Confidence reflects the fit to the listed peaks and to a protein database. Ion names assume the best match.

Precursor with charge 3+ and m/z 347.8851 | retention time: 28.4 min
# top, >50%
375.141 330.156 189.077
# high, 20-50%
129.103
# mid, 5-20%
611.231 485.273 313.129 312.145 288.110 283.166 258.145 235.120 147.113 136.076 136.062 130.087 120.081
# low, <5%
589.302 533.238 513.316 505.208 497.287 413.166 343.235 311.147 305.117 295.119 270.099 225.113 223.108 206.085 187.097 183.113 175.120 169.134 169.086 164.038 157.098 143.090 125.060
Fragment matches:
y1-18	129.10
y1-17	130.09
y1	147.11
y2-17	258.15
y4-17	485.27
Rank 1: KLAQVQVQK (confidence 60%)
Precursor neutral mass: 1040.633 Da

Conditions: This one is from Homo sapiens. Sample details: material: lung tumor tissue; clinical group: non-small cell lung carcinoma; extract: MHC class I immunoprecipitation (W6/32), eluted peptides. No protease digestion was performed before the peptides were measured. Tandem mass spectra were obtained on orbitrap.